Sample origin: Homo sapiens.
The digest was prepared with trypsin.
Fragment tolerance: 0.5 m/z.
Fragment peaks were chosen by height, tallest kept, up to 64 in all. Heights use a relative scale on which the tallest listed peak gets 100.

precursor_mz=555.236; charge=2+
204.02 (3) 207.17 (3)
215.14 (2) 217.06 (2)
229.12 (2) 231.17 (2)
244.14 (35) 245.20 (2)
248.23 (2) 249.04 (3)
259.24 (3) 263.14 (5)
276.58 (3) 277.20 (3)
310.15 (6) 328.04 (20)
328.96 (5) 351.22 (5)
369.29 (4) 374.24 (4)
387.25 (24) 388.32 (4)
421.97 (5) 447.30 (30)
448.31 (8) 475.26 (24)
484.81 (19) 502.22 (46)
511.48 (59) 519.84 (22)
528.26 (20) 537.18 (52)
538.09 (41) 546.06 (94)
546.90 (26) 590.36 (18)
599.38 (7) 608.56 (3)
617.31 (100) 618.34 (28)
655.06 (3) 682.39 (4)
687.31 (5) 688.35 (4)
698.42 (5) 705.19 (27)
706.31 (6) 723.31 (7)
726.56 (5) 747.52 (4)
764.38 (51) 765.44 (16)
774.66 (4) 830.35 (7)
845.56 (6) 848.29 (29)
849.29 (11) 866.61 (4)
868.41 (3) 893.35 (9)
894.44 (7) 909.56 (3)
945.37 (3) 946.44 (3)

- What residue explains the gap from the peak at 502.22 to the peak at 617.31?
  Gap of 115.09 observed, consistent with residue mass 115.03 for aspartate (D).

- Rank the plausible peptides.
  ESEFDDE(me)PK
Confidence: fairly confident, 90%

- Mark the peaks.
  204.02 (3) [?] 207.17 (3) [?]
215.14 (2) [?] 217.06 (2) [b2]
229.12 (2) [?] 231.17 (2) [?]
244.14 (35) [y2] 245.20 (2) [?]
248.23 (2) [?] 249.04 (3) [?]
259.24 (3) [?] 263.14 (5) [?]
276.58 (3) [?] 277.20 (3) [?]
310.15 (6) [?] 328.04 (20) [b3-H2O]
328.96 (5) [?] 351.22 (5) [?]
369.29 (4) [y3-H2O] 374.24 (4) [?]
387.25 (24) [y3] 388.32 (4) [y3 isotope]
421.97 (5) [?] 447.30 (30) [y7++]
448.31 (8) [?] 475.26 (24) [b4-H2O]
484.81 (19) [?] 502.22 (46) [y4]
511.48 (59) [?] 519.84 (22) [?]
528.26 (20) [?] 537.18 (52) [?]
538.09 (41) [?] 546.06 (94) [p-H2O++]
546.90 (26) [?] 590.36 (18) [b5-H2O]
599.38 (7) [?] 608.56 (3) [?]
617.31 (100) [y5] 618.34 (28) [y5 isotope]
655.06 (3) [?] 682.39 (4) [?]
687.31 (5) [?] 688.35 (4) [?]
698.42 (5) [?] 705.19 (27) [b6-H2O]
706.31 (6) [b6-H2O isotope] 723.31 (7) [b6]
726.56 (5) [?] 747.52 (4) [?]
764.38 (51) [y6] 765.44 (16) [y6 isotope]
774.66 (4) [?] 830.35 (7) [?]
845.56 (6) [?] 848.29 (29) [b7-H2O]
849.29 (11) [b7-H2O isotope] 866.61 (4) [?]
868.41 (3) [?] 893.35 (9) [y7]
894.44 (7) [?] 909.56 (3) [?]
945.37 (3) [b8-H2O] 946.44 (3) [?]

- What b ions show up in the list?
  b2 and b6.